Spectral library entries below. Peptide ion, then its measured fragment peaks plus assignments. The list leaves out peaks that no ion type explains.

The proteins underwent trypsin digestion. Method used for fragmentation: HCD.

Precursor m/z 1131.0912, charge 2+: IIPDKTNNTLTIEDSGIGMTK
199.181,161 <a2>
227.177,87 <b2>
248.160,83 <y2>
341.181,206 <internal PDK>
436.224,186 <y4>
442.228,69 <internal PDKT>
549.310,53 <y5>
606.320,53 <y6>
693.362,212 <y7>
808.379,109 <y8>
911.967,117 <y17++>
937.417,204 <y9>
1008.999,139 <y19-H2O++>
1009.493,283 <y19-NH3++>
1018.009,1000 <y19++>
1050.514,140 <y10>
1151.556,227 <y11>
1264.644,159 <y12>
1365.700,117 <y13>
1479.761,75 <y14>
1593.776,98 <y15>
1694.826,169 <y16>
2035.023,120 <y19>
Match confidence: 99%

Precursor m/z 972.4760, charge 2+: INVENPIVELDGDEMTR
183.149,91 <internal PI-CO>
211.145,219 <internal PI>
214.119,142 <internal NV>
228.134,680 <b2>
327.203,259 <b3>
343.160,128 <internal NVE>
536.253,136 <y4>
708.300,459 <y6>
936.409,227 <y8>
1065.446,562 <y9>
1164.531,355 <y10>
1374.661,1000 <y12>
1488.699,411 <y13>
Match confidence: 99%

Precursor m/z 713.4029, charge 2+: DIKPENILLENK
201.124,491 <a2>
229.119,90 <b2>
244.131,75 <y2-NH3>
261.157,247 <y2>
341.147,135 <internal PEN>
390.201,107 <y3>
454.233,138 <internal PENI>
503.284,140 <y4>
535.301,110 <y9++>
567.317,137 <internal PENIL>
599.345,339 <y10++>
616.372,119 <y5>
810.443,104 <b7>
923.512,80 <b8>
972.539,67 <y8>
1052.562,139 <y9-NH3>
1069.590,1000 <y9>
1197.680,83 <y10>
Match confidence: 99%

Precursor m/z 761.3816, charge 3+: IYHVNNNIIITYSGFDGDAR
175.119,310 <y1>
246.157,915 <y2>
414.212,243 <b3>
418.206,531 <y4>
680.291,247 <y6>
737.330,818 <y7>
824.355,882 <y8>
855.405,599 <b7>
876.435,307 <y16-H2O++>
923.976,347 <b16-H2O++>
968.500,1000 <b8>
987.429,633 <y9>
1081.570,283 <b9>
1088.462,688 <y10>
1201.555,642 <y11>
Match confidence: 99%